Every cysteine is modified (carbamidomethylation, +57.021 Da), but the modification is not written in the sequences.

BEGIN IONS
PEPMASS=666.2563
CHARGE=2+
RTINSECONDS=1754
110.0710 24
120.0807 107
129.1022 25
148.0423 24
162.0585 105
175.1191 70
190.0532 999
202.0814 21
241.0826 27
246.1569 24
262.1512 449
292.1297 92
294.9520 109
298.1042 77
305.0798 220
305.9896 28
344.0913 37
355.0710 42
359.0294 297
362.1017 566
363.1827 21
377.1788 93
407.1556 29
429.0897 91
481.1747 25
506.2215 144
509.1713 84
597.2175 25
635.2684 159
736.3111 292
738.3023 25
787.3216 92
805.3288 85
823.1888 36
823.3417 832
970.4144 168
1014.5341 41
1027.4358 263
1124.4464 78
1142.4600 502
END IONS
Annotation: 175.1191 -> y1 +R; 262.1512 -> y2 +S; 377.1788 -> y3 +D; 506.2215 -> y4 +E; 635.2684 -> y5 +E; 736.3111 -> y6 +T; 823.3417 -> y7 +S; 970.4144 -> y8 +F; 1027.4358 -> y9 +G; 805.3288 -> y7-H2O; 1124.4464 -> y10-NH3; 292.1297 -> internal GFS; 120.0807 -> immonium F
Best match: (+43.01)-M(+15.99)NGFSTEEDSR
Reliability: 90%
Mods: carbamylation on the N-terminus and oxidation on M1
Monoisotopic mass: 1330.5096 Da
Bonds covered: 9 of 10
Precursor neutral mass: 1330.498 Da
Stretches of unproven order: M1-N2

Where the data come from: Species sampled: Homo sapiens. Digestion: trypsin. Fragmentation: HCD.